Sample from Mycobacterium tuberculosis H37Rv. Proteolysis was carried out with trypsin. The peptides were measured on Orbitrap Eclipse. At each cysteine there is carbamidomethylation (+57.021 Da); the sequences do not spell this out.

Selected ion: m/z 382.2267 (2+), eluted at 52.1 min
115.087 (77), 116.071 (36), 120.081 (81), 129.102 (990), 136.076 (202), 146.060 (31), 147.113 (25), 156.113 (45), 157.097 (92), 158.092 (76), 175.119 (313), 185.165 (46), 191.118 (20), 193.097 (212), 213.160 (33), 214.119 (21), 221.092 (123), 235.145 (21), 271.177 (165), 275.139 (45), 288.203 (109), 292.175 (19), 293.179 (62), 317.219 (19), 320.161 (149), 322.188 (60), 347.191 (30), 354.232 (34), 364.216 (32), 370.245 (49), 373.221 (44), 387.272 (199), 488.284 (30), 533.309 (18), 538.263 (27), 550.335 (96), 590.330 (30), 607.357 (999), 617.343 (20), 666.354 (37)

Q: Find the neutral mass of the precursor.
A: Computed: 762.439 Da. Method: (m/z − 1.00728) × 2.

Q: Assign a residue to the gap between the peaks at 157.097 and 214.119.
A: A gap of 57.022 fits glycine (G), residue mass 57.021.

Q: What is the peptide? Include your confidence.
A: GVGYVLR
Match confidence: firm
Other possibilities: -

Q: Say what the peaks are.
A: 175.119 -> y(1) | 288.203 -> y(2) | 387.272 -> y(3) | 550.335 -> y(4) | 607.357 -> y(5) | 157.097 -> b(2) | 214.119 -> b(3) | 158.092 -> y(1)-NH3 | 271.177 -> y(2)-NH3 | 370.245 -> y(3)-NH3 | 533.309 -> y(4)-NH3 | 590.330 -> y(5)-NH3 | 129.102 -> a(2) | 373.221 -> parent-H2O^2 | 185.165 -> internal VL-CO | 193.097 -> internal GY-CO | 213.160 -> internal VL | 221.092 -> internal GY | 320.161 -> internal VGY | 136.076 -> Imm-Y

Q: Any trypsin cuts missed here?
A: No.